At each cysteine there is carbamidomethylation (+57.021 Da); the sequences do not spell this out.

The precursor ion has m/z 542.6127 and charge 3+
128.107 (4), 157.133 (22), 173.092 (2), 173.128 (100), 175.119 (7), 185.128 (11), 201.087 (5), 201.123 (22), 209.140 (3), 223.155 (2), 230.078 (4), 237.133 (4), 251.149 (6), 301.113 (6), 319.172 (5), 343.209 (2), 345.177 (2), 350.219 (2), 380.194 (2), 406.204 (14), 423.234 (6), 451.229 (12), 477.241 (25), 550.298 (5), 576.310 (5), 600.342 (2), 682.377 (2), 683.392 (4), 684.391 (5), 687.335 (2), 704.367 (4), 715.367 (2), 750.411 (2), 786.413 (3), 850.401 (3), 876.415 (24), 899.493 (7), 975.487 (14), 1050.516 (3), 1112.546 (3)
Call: SLAELHVGDQVASGSR
Est. probability: 0.99
Modifications: none; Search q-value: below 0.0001; Neutral mass: 1624.816 Da
Ion assignments: 157.13 = int LA-CO | 173.09 = int AE-CO | 173.13 = a2 | 175.12 = y1 | 185.13 = int LA | 201.09 = int AE | 201.12 = b2 | 209.14 = int HV-CO | 223.16 = int LH-CO | 237.13 = int HV | 251.15 = int LH | 301.11 = int GDQ | 319.17 = y3 | 350.22 = int LHV | 380.19 = int ELH | 406.20 = y4 | 451.23 = int AELH | 477.24 = y5 | 576.31 = y6 | 687.34 = y7-NH3 | 704.37 = y7 | 750.41 = b7 | 876.42 = y9 | 975.49 = y10 | 1050.52 = b10 | 1112.55 = y11

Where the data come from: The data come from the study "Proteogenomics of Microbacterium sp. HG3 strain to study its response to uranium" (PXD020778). Sampled organism(s): Microbacterium sp. The enzyme used for digestion was trypsin. Measurements were performed with Q Exactive HF as the instrument.